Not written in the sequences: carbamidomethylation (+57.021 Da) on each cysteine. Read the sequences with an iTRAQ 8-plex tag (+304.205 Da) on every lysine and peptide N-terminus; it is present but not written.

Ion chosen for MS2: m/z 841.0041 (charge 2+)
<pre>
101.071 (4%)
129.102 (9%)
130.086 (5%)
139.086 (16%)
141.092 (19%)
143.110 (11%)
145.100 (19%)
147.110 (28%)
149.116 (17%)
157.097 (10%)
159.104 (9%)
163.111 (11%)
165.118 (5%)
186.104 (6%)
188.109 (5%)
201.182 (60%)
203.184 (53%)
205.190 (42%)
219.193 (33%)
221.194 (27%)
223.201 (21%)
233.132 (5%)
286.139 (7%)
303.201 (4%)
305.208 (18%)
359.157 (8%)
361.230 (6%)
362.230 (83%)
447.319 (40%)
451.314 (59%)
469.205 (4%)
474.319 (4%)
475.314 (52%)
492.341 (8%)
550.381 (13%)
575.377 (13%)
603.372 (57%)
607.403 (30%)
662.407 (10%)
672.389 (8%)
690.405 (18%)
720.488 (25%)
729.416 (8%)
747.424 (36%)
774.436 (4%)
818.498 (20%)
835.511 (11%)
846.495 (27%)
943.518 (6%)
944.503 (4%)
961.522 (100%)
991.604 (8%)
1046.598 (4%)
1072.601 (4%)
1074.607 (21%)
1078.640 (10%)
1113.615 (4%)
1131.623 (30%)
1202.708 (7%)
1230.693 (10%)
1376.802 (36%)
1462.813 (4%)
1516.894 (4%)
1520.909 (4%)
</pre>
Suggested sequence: GLQSGVDIGVK
Match confidence: very high, 99%
Modifications: only the fixed ones; Theoretical neutral mass: 1680.0031 Da; Precursor error: -5.6 ppm; Bonds covered: 10 of 10; Neutral mass: 1679.994 Da; Residues whose order the peaks leave open: none
Assignments:
101.071 imm(Q)
129.102 int(GV-CO)
157.097 int(GV)
286.139 int(DIG)
359.157 int(SGVD)
362.230 b1
447.319 a2
451.314 y1
475.314 b2
550.381 y2
575.377 a3
603.372 b3
607.403 y3
662.407 a4
672.389 b4-H2O
690.405 b4
720.488 y4
729.416 b5-H2O
747.424 b5
818.498 y5-NH3
835.511 y5
846.495 b6
943.518 b7-H2O
944.503 b7-NH3
961.522 b7
991.604 y7
1074.607 b8
1078.640 y8
1113.615 b9-H2O
1131.623 b9
1230.693 b10

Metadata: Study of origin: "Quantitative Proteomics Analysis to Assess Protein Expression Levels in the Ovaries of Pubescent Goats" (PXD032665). The material is from Capra hircus. The sample: strain: Anhui white goat; material: ovary; itraq mix: prepubertal and pubertal ovaries. Cleavage enzyme: trypsin. Instrument: Q Exactive HF.